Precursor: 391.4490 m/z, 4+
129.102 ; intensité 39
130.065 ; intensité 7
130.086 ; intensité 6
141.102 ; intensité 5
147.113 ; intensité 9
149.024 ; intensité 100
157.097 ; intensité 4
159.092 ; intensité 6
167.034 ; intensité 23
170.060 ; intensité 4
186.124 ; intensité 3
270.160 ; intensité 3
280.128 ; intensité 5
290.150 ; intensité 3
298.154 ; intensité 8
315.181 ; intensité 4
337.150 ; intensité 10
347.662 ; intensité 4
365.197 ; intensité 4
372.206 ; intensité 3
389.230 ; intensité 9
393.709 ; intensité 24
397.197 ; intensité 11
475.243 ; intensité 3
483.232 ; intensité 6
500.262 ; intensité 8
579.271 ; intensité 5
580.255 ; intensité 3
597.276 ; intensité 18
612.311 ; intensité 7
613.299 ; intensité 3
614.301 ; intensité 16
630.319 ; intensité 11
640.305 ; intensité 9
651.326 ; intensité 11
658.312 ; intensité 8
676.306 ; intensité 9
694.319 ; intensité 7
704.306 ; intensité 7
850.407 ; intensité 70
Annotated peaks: 850.407 = y(7); 129.102 = y(1)-H2O; 597.276 = b(5)-NH3; 614.301 = b(5); 397.197 = y(6)^2; 630.319 = y(5)-CH4SO; 676.306 = y(5)-H2O; 147.113 = y(1); 500.262 = b(4); 298.154 = b(2)-NH3; 694.319 = y(5); 483.232 = b(4)-NH3; 159.092 = immonium W; 130.086 = y(1)-NH3; 315.181 = b(2); 347.662 = y(5)^2; 365.197 = y(6)-CH4SO^2; 475.243 = y(8)^2; 290.150 = y(4)^2; 372.206 = b(3)
Peptide: KWGQNVGVDRM[Oxidation]EK 99%
Modifications: oxidation on M11; Theoretical neutral mass: 1561.7671 Da; Error: -0.1 ppm; Share of listed intensity explained: 49%; Backbone bonds with an ion: 9 of 12; Protein: Uncharacterized protein (SMACR_08587, A0A8S8ZQQ9); Residues: 59-71; Species: Sordaria macrospora; Order not shown by the fragments: K1-W2, R10-E12

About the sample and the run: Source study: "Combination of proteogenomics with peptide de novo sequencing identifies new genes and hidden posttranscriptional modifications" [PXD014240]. The sample was sourced from Sordaria macrospora. Sample details: strain: R19027 (wild type); genotype: wild type; genome: PRJNA391581; material: mycelium; time: 7 days; medium: BMM liquid medium; method: trypsin digestion, pH 8. Proteins were cut into peptides with trypsin.